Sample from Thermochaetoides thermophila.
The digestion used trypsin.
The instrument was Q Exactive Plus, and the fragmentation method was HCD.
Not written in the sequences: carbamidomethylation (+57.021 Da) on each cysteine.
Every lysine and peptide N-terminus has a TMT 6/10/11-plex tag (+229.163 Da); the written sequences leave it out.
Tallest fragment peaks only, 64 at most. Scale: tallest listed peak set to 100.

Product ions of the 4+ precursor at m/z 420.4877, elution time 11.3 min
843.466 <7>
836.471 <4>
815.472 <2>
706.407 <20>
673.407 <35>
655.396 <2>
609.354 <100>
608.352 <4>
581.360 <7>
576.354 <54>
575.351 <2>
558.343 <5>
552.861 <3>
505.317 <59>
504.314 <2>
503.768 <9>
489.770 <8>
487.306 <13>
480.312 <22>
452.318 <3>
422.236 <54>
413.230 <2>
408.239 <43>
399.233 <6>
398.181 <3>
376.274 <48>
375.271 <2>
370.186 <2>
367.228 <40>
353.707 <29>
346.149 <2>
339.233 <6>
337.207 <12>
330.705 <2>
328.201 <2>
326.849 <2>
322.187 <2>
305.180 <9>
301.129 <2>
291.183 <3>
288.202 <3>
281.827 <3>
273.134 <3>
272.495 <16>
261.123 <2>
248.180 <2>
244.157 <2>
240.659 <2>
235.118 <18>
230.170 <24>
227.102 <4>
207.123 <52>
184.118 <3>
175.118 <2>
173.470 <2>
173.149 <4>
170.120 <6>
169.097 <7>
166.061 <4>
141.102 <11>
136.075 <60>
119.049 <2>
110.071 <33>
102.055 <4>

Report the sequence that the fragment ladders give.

With m/z 420.4877 and charge 4+, the precursor has a neutral mass of 1677.922 Da.

y ladder, starting at 19.018 for water plus a proton, read from the C-terminus:
y1 376.274: +357.256 = K(+229.16)
y2 505.317: +129.043 = E
y3 576.354: +71.037 = A
y4 673.407: +97.053 = P
y5 836.471: +163.064 = Y
The whole peptide (MH+) lies 842.46 above the last y ion, matching an unread stretch

b ions in order from the N-terminus, measured from a proton (1.007):
b1 367.228: +366.221 = H with the terminal +229.16
b2 480.312: +113.084 = L/I
b3 609.354: +129.042 = E
b4 706.407: +97.053 = P
b5 843.466: +137.059 = H

The peptide assignment is HLEPHYPAEK, for which the calculated mass is 1677.924 Da. Note that the steps do not separate L from I.

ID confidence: 99%
Identified fragments:
E immonium 102.055
H immonium 110.071
Y immonium 136.075
int. PA-CO 141.102
int. PA 169.097
b1²⁺ 184.118
int. PH-CO 207.123
int. EP 227.102
intact tag 230.170
int. PH 235.118
b2²⁺ 240.659
y2-H2O²⁺ 244.157
int. YP 261.123
int. HY-CO 273.134
b5³⁺ 281.827
int. HY 301.129
b3²⁺ 305.180
y4-H2O²⁺ 328.201
y4²⁺ 337.207
a1 339.233
b4²⁺ 353.707
b1 367.228
y1 376.274
int. PHY 398.181
b5-H2O²⁺ 413.230
b5²⁺ 422.236
a2 452.318
b2 480.312
y2-H2O 487.306
b6²⁺ 503.768
y2 505.317
y3-H2O 558.343
y3 576.354
a3 581.360
b3 609.354
y4-H2O 655.396
y4 673.407
b4 706.407
a5 815.472
y5 836.471
b5 843.466